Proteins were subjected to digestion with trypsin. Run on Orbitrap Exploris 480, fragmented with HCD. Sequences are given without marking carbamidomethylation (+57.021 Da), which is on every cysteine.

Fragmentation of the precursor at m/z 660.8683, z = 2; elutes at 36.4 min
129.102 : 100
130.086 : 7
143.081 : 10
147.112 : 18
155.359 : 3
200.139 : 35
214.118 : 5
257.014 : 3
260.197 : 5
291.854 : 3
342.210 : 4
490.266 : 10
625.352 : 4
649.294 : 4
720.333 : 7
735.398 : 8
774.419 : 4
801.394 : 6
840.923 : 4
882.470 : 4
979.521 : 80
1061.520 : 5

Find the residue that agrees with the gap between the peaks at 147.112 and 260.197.
Subtraction gives 113.085, which matches the residue mass of leucine or isoleucine (L/I) (113.084).

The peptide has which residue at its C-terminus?
Lysine, symbol K.

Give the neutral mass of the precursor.
The expression (m/z − 1.00728) × 2 evaluates to 1319.722 Da.

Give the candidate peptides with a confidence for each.
1. AAAKPFFEQALK, probability 99%

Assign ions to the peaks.
129.102,y1-H2O
979.521,y8
200.139,internal AK
147.112,y1
143.081,b2
490.266,y8²⁺
735.398,y6
720.333,internal PFFEQA
130.086,y1-NH3
1061.520,b10
214.118,b3
260.197,y2
882.470,y7
649.294,internal PFFEQ
342.210,b4
625.352,y11²⁺

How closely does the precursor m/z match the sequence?
The theoretical m/z is 660.8692, which gives an error of -1.3 ppm.